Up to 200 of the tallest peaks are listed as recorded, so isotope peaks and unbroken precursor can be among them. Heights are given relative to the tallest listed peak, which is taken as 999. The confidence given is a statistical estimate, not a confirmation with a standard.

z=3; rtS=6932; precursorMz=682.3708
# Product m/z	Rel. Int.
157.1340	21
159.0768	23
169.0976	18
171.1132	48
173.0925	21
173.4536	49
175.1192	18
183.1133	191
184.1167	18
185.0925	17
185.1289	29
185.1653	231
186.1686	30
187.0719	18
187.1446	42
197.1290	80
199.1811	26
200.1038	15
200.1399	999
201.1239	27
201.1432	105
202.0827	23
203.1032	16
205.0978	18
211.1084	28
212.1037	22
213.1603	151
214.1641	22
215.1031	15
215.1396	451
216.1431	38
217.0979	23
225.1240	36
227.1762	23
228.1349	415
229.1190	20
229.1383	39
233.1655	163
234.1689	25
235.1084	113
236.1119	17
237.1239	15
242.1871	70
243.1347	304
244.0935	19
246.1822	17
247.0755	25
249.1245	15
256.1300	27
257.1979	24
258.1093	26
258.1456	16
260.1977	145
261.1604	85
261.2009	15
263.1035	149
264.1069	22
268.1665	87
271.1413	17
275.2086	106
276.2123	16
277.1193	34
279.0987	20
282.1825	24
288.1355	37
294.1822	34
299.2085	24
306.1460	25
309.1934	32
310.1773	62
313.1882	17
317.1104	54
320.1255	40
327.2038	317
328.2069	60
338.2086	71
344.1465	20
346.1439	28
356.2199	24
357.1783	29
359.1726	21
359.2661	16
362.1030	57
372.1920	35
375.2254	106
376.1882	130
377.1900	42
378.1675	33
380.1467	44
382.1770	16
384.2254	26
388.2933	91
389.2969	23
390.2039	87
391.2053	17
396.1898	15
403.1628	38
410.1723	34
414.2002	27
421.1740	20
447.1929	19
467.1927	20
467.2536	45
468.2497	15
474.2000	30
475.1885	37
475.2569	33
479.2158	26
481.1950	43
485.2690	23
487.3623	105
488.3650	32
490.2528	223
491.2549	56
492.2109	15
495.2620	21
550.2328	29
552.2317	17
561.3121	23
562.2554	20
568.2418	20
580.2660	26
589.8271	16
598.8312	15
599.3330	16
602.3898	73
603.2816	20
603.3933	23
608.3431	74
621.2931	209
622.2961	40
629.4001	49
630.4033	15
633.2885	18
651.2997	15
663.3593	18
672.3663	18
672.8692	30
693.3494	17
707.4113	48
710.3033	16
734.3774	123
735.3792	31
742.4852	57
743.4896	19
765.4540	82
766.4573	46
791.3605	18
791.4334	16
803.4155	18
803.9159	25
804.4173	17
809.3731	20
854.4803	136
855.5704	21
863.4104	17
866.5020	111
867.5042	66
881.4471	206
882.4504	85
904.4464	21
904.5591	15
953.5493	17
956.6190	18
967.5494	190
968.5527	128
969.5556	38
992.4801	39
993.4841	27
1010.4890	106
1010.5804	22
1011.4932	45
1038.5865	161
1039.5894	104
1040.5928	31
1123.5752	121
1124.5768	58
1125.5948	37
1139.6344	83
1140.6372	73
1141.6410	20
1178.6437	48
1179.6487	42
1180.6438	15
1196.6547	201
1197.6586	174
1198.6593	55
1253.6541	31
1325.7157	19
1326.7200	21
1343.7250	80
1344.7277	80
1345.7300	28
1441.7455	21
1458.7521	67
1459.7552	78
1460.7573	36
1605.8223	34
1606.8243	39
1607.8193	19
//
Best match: NLVIFDFGTATTYDVLKK
Probability: 99%
Chemical formula: C96H149N21O28; Monoisotopic mass: 2044.0881 Da; Error: +1.2 ppm; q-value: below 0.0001; Protein: Type III pantothenate kinase (coaX, Q8RFE4); Protein positions: 127-144; Neutral mass: 2044.091 Da; Order not fixed by the main ion series: N1-L2
What each peak is: {"200.14": "a2", "228.13": "b2", "327.20": "b3", "1196.65": "y11", "967.55": "y8", "1197.66": "y11 M+1", "1038.59": "y9", "376.19": "IFD internal", "968.55": "y8 M+1", "866.50": "y7", "275.21": "y2", "201.14": "a2 M+1", "487.36": "y4", "1039.59": "y9 M+1", "388.29": "y3", "1139.63": "y10", "765.45": "y6", "1343.73": "y12", "1344.73": "y12 M+1", "1459.76": "y13 M+1", "1140.64": "y10 M+1", "602.39": "y5", "1458.75": "y13", "867.50": "y7 M+1", "310.18": "b3-NH3", "328.21": "b3 M+1", "491.25": "YDVL internal", "1198.66": "y11 M+2", "1178.64": "y11-H2O", "766.46": "y6 M+1", "380.15": "TYD internal", "481.20": "TTYD internal", "377.19": "IFD internal M+1", "1179.65": "y11-H2O M+1", "320.13": "DFG internal", "229.14": "b2 M+1", "1606.82": "y14 M+1", "969.56": "y8 M+2", "288.14": "FGT-H2O internal", "1460.76": "y13 M+2", "410.17": "FDF internal", "1605.82": "y14", "475.26": "VIFD internal", "378.17": "YDV internal", "309.19": "b3-H2O", "488.37": "y4 M+1", "1040.59": "y9 M+2", "211.11": "b2-NH3", "1345.73": "y12 M+2", "479.22": "TYDV internal", "803.92": "y14^2 M+1", "306.15": "FGT internal", "299.21": "a3", "257.20": "y2-H2O", "561.31": "y10-H2O^2", "389.30": "y3 M+1", "603.39": "y5 M+1", "1326.72": "y12-H2O M+1", "467.19": "FDFG internal", "421.17": "DFGT internal", "1141.64": "y10 M+2", "1325.72": "y12-H2O", "1607.82": "y14 M+2", "663.36": "y12-H2O^2", "672.37": "y12^2", "803.42": "y14^2", "804.42": "y14^2 M+2", "589.83": "y11-H2O^2", "599.33": "y11^2 M+1", "276.21": "y2 M+1", "1180.64": "y11-H2O M+2", "598.83": "y11^2"}

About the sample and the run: The sample was prepared from Fusobacterium nucleatum subsp. nucleatum ATCC 23726. Experimental condition: strain: ATCC 23726; material: cells; genome: NZ_CP028109.1. Cleaved with trypsin. Spectra were acquired by HCD fragmentation; the instrument was Orbitrap Fusion.